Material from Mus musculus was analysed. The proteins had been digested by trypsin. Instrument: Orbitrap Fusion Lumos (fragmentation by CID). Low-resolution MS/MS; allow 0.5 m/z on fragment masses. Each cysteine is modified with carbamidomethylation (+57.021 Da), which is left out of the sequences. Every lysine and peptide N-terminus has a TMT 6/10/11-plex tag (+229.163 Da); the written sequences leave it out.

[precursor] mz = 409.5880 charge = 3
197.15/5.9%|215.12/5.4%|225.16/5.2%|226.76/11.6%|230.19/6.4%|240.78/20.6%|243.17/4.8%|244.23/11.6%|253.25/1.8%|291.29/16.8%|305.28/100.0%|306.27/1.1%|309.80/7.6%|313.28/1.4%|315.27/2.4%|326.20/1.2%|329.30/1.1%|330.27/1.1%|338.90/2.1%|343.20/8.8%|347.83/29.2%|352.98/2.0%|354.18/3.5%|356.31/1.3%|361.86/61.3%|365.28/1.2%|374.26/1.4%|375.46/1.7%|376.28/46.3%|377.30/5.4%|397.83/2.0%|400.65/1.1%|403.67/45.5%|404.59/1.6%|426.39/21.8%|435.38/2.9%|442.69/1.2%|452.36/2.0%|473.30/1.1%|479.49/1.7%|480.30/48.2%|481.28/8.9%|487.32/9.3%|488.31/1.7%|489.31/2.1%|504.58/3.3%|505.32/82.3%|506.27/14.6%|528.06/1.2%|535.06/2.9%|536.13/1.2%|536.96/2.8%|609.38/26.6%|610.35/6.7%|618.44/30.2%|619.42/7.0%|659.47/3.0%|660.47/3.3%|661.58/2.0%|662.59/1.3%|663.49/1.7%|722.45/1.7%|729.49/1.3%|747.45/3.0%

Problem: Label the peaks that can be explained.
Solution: {"y1 +K": 376.28, "y2 +E": 505.32, "y3 +L": 618.44, "y3++": 309.80, "b4": 609.38, "b4++": 305.28, "b5++ +L": 361.86, "b6++ +E": 426.39, "y2-H2O": 487.32, "p-H2O+++": 403.67, "y1 M+1": 377.30, "y2-H2O M+1": 488.31, "y2 M+1": 506.27, "b4 M+1": 610.35, "y3 M+1": 619.42}

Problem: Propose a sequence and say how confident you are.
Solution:
- GPPQLEK (95%)